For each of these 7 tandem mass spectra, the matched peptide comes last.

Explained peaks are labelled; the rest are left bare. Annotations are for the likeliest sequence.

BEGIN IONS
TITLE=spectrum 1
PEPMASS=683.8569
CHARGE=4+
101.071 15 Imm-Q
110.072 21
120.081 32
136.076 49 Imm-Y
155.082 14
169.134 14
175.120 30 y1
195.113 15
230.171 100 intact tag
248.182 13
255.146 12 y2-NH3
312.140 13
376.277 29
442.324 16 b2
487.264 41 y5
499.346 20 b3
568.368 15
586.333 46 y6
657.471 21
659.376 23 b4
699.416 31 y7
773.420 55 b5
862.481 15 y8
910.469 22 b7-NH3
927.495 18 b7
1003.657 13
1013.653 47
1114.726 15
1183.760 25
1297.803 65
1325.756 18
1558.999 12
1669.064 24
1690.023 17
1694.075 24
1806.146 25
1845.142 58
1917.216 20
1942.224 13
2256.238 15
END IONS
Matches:
1. [+229.1629]-VLGC[+57.0215]NPGPMTLQGTNTYLVGTGPR | 90%
Modifications: a TMT 6/10/11-plex tag on the N-terminus and carbamidomethylation on C4 | Formula: C115[13C]4H195N32[15N]O36S2 | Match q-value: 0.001 | Protein's organism: Homo sapiens

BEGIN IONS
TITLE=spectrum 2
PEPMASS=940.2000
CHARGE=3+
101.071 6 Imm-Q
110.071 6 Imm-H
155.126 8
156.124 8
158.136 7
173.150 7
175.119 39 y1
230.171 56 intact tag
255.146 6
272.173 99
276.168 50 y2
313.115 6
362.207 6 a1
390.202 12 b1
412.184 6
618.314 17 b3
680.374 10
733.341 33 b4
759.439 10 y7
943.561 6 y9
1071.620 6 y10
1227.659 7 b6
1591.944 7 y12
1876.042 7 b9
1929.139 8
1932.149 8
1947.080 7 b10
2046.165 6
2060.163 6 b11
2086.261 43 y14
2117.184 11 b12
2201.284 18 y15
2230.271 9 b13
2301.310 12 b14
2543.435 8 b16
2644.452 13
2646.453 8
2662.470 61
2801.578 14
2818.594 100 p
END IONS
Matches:
1. [+229.1629]-C[+57.0215]LDDHK[+229.1629]YK[+229.1629]QAIGIALETR | 99%
Modifications: a TMT 6/10/11-plex tag on the N-terminus, carbamidomethylation on C1, a TMT 6/10/11-plex tag on K6 and a TMT 6/10/11-plex tag on K8 | Formula: C116[13C]12H211N30[15N]3O35S | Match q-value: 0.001 | Protein's organism: Homo sapiens

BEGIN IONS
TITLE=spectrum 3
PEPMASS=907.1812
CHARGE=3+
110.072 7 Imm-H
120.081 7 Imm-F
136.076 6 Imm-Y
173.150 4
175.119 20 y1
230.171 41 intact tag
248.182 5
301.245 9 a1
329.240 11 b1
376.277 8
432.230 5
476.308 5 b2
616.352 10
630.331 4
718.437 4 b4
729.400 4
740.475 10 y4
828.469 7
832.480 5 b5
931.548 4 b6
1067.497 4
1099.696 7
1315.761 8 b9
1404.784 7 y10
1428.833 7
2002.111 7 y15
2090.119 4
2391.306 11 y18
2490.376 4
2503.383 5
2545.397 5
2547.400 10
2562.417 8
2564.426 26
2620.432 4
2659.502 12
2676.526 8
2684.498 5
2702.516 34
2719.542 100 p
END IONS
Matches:
1. [+229.1629]-VFLENVIRDAVTYTEHAK[+229.1629]R | 90%
Modifications: a TMT 6/10/11-plex tag on the N-terminus and a TMT 6/10/11-plex tag on K18 | Formula: C117[13C]8H201N31[15N]2O34 | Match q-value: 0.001 | Protein's organism: Homo sapiens

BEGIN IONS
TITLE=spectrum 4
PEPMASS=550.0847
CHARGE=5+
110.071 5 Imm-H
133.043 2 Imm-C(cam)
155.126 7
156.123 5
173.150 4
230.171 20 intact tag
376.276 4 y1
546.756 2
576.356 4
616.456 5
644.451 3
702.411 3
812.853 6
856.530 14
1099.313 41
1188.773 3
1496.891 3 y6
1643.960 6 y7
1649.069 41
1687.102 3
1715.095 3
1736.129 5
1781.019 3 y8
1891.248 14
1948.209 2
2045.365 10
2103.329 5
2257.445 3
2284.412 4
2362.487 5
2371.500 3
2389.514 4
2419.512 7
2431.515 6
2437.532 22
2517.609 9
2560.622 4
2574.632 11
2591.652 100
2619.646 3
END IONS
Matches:
1. [+229.1629]-TEC[+57.0215]GEC[+57.0215]HFC[+57.0215]K[+229.1629]DMK[+229.1629]K[+229.1629] | 90%
Modifications: a TMT 6/10/11-plex tag on the N-terminus, carbamidomethylation on C3, carbamidomethylation on C6, carbamidomethylation on C9, a TMT 6/10/11-plex tag on K10, a TMT 6/10/11-plex tag on K13 and a TMT 6/10/11-plex tag on K14 | Formula: C105[13C]16H196N26[15N]4O33S4 | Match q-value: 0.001 | Protein's organism: Homo sapiens

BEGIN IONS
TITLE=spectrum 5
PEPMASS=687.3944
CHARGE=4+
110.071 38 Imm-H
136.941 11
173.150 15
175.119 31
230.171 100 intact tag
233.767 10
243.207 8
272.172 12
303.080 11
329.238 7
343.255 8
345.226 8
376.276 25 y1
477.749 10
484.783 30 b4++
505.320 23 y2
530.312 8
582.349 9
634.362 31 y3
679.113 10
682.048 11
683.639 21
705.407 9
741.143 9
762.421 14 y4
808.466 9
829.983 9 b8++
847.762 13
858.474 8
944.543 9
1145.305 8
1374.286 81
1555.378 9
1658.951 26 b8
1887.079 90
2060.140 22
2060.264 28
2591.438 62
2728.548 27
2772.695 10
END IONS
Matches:
1. [+229.1629]-K[+229.1629]HEDFDK[+229.1629]AINVQEEK[+229.1629] | 90%
Modifications: a TMT 6/10/11-plex tag on the N-terminus, a TMT 6/10/11-plex tag on K1, a TMT 6/10/11-plex tag on K7 and a TMT 6/10/11-plex tag on K15 | Formula: C111[13C]16H204N26[15N]4O36 | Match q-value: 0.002 | Protein's organism: Homo sapiens

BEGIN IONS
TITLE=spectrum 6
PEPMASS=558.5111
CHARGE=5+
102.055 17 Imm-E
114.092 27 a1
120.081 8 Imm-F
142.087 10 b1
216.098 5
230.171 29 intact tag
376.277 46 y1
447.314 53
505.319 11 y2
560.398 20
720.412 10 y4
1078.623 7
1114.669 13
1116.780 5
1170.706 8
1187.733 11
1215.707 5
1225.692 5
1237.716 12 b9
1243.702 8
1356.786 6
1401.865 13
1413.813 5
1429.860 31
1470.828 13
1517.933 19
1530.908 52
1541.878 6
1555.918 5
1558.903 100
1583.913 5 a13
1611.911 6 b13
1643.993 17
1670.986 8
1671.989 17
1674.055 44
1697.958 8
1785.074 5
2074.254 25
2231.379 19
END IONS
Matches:
1. [+42.0106]-VEADRPGK[+229.1629]LFIGGLNTETNEK[+229.1629] | 90%
Modifications: acetylation on the N-terminus, a TMT 6/10/11-plex tag on K8 and a TMT 6/10/11-plex tag on K21 | Formula: C117[13C]8H204N30[15N]2O39 | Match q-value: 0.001

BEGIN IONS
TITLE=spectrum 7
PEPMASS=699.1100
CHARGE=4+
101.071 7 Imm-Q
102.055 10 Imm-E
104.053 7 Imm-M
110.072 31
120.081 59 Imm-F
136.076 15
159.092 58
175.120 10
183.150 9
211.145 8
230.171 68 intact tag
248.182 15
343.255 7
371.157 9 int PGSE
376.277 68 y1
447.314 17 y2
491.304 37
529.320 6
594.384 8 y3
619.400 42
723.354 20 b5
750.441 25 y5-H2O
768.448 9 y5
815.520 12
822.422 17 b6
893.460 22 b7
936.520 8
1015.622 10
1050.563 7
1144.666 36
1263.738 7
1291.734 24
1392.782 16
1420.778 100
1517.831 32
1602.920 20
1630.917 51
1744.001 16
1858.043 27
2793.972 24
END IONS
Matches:
1. [+229.1629]-DSGSFVAFQNIPGSELM[+15.9949]SSFAK[+229.1629] | 90%
Modifications: a TMT 6/10/11-plex tag on the N-terminus, oxidation on M17 and a TMT 6/10/11-plex tag on K22 | Formula: C119[13C]8H195N27[15N]2O39S | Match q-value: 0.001 | Protein's organism: Homo sapiens

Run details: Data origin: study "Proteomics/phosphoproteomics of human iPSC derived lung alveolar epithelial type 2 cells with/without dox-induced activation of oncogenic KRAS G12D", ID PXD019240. Biological source: Homo sapiens. The peptides result from digestion with trypsin. Spectra from Q Exactive HF-X. Peaks come from MaxQuant's processed lists, in which most multiply charged fragments are given as 1+.